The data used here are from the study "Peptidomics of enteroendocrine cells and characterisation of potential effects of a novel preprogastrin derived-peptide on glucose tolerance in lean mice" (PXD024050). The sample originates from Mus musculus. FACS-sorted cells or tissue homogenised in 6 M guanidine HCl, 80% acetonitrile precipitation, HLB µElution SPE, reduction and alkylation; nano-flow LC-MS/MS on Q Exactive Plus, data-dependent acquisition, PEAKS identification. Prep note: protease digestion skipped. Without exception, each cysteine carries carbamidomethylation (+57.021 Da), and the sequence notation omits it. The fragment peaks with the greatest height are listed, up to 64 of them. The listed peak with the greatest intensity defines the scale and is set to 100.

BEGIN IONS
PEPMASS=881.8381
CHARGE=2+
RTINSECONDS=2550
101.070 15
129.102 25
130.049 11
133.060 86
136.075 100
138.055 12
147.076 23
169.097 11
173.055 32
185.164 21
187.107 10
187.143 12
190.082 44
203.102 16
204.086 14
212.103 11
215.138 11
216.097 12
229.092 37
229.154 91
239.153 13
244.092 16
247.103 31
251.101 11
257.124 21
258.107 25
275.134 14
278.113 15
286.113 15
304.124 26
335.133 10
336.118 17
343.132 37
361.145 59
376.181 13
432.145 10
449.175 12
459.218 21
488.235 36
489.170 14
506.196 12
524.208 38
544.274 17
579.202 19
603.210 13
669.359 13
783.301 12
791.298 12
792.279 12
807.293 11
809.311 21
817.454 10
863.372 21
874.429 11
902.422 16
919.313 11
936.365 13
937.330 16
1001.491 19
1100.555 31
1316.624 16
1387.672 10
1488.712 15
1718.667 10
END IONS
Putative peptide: DGYNEGGNFGGGNYGGGGN
Reliability: very high, 99%
Mods: none
Elemental formula: C72H95N23O30
Monoisotopic mass: 1761.6615 Da
Intensity explained: 43%
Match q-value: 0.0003
Precursor neutral mass: 1761.662 Da
Peaks accounted for: 133.060 -> y1, 190.082 -> y2, 247.103 -> y3, 304.124 -> y4, 361.145 -> y5, 524.208 -> y6, 809.311 -> y10, 173.055 -> b2, 336.118 -> b3, 579.202 -> b5, 807.293 -> b8, 229.092 -> y3-H2O, 286.113 -> y4-H2O, 432.145 -> b4-H2O, 937.330 -> b9-NH3, 244.092 -> int(EGG), 278.113 -> int(YGG), 335.133 -> int(GYN), 136.075 -> immonium Y